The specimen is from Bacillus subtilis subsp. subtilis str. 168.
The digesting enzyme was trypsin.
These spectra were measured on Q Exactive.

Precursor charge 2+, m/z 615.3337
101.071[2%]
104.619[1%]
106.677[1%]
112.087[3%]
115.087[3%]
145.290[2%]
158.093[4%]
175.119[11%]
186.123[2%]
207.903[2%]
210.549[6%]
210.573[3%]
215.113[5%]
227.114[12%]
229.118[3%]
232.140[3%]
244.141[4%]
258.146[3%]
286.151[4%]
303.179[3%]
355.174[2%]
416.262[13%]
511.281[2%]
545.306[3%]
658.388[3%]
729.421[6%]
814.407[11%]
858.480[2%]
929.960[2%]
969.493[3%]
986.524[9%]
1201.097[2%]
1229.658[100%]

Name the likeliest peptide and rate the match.
SRQEALEIAGR - secure

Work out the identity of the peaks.
y1	175.119
y2	232.140
y3	303.179
y4	416.262
y5	545.306
y6	658.388
y7	729.421
y9	986.524
b2	244.141
b7	814.407
y1-NH3	158.093
y2-NH3	215.113
y3-NH3	286.151
y9-NH3	969.493
b2-NH3	227.114
b3-NH3	355.174
precursor	1229.658
immonium Q	101.071
immonium R-NH3	112.087

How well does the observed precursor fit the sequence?
Since the calculated m/z is 615.3335, the error works out to +0.4 ppm.

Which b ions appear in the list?
b2 and b7.

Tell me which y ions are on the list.
y1, y2, y3, y4, y5, y6, y7 and y9.